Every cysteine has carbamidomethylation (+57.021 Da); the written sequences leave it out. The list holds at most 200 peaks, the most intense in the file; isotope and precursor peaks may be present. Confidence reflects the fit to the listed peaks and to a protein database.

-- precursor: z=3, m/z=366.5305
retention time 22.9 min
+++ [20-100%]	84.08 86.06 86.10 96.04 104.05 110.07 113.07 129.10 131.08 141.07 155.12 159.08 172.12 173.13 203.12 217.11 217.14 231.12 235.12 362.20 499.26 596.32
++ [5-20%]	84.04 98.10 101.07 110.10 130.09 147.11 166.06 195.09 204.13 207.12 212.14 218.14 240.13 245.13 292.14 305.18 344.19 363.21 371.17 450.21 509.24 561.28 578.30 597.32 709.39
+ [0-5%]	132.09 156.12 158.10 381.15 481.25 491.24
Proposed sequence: GTVMLPHGTGK
Posterior probability: 99%
Modified residues: none
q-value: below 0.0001
Observed mass: 1096.570 Da
Peak assignments: 84.08 [immonium K-NH3]; 86.10 [immonium L/I]; 104.05 [immonium M]; 110.07 [immonium H]; 129.10 [y1-H2O]; 130.09 [y1-NH3]; 131.08 [a2]; 132.09 [a2 M+1]; 141.07 [b2-H2O]; 147.11 [y1]; 159.08 [b2]; 204.13 [y2]; 240.13 [b3-H2O]; 292.14 [PHG internal]; 305.18 [y3]; 344.19 [y4-H2O]; 362.20 [y4]; 363.21 [y4 M+1]; 450.21 [PHGTG internal]; 481.25 [y5-H2O]; 499.26 [y5]; 578.30 [y6-H2O]; 596.32 [y6]; 597.32 [y6 M+1]; 709.39 [y7]

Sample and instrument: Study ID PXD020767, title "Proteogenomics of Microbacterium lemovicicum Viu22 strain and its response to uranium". Origin (species): Microbacterium sp. LEw-1055. Conditions of this sample: strain: Viu22. Peptides were produced with trypsin as the protease. Analysis was carried out on Q Exactive HF.